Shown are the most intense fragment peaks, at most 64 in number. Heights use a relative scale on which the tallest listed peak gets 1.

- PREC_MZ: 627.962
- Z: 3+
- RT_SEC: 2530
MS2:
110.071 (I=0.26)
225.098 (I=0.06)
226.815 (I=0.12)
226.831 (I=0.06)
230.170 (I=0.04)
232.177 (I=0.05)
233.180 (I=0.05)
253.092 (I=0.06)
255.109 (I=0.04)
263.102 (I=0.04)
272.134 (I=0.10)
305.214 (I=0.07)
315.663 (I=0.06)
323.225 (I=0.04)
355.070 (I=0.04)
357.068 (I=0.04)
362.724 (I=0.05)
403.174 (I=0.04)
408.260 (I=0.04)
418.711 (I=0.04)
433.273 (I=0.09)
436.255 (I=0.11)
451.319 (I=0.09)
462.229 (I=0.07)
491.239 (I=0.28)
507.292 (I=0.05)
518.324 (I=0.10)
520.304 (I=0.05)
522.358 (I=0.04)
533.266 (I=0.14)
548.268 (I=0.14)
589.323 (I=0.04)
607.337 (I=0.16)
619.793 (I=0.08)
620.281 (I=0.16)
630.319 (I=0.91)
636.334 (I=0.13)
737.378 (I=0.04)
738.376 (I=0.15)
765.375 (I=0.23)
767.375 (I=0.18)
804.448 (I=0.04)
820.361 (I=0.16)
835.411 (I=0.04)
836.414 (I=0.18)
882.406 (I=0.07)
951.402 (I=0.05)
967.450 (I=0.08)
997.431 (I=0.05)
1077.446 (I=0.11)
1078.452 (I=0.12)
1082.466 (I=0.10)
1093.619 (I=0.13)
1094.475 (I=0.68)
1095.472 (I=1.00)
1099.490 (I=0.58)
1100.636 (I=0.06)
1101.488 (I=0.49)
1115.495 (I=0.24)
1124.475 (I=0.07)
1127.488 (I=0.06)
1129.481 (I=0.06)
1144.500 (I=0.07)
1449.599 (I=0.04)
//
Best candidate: (tmtpro)-QSSMFDDHPASAER
Match confidence: 0.99
Mods: a TMTpro tag on the N-terminus
Calculated monoisotopic mass: 1880.8648 Da
Share of listed intensity explained: 29%
Precursor neutral mass: 1880.864 Da
Ions assigned: imm. H = 110.071, whole tag = 305.214, y6++ = 315.663, b1+ = 433.273, y4+ = 462.229, b2+ = 520.304, y5+ = 533.266, b3-H2O+ = 589.323, b3+ = 607.337, y6+ = 630.319, b4+ = 738.376, y7+ = 767.375, y8+ = 882.406, y9+ = 997.431, b7+ = 1115.495, y10+ = 1144.500, y13+ = 1449.599
Another precursor seems to contribute: (tmtpro)-MAEEAMNR [z=2] - y4+ = 491.239, b2+ = 507.292, y5+ = 620.281, b3+ = 636.334, b4+ = 765.375, y7+ = 820.361, b5+ = 836.414, b6+ = 967.450

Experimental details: Cleaved with trypsin. Which instrument? Orbitrap Fusion Lumos.